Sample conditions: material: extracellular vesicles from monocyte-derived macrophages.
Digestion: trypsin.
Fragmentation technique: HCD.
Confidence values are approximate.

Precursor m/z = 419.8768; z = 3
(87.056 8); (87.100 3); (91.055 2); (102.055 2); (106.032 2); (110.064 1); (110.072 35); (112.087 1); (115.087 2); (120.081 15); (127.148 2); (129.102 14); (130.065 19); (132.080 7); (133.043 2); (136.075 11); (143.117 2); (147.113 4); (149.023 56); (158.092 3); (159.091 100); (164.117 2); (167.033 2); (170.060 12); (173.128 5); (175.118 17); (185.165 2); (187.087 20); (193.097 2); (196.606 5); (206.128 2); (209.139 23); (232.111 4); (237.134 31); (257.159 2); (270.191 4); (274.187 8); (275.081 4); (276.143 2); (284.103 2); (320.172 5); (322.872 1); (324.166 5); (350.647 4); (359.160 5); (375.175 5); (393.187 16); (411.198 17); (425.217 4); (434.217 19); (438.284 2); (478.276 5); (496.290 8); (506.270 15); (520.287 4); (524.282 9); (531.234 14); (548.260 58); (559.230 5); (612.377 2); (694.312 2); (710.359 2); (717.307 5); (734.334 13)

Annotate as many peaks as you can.
- 159.091: imm. W
- 548.260: y4
- 110.072: imm. H
- 237.134: b2
- 209.139: a2
- 434.217: y3
- 175.118: y1
- 411.198: b4
- 393.187: b4-H2O
- 506.270: b5-H2O
- 531.234: y4-NH3
- 734.334: y5
- 524.282: b5
- 274.187: y2
- 496.290: a5
- 87.056: imm. N
- 324.166: b3
- 717.307: y5-NH3
- 359.160: y5-NH3^2+
- 275.081: NC(+57.02) internal
- 158.092: y1-NH3
- 710.359: b6
- 133.043: imm. C(cam)
- 257.159: y2-NH3
- 112.087: imm. R-NH3
- 110.064: b2-H2O^2+

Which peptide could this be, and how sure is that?
HVSSLWNC(+57.02)VR (0.99)

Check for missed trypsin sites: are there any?
None present.

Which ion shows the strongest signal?
You are looking at imm. W at m/z 159.091, which corresponds to the immonium ion of tryptophan.

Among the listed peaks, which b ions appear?
b2, b3, b4, b5 and b6.

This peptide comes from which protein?
EMILIN-2 (EMILIN2, Q9BXX0), residues 733 to 742.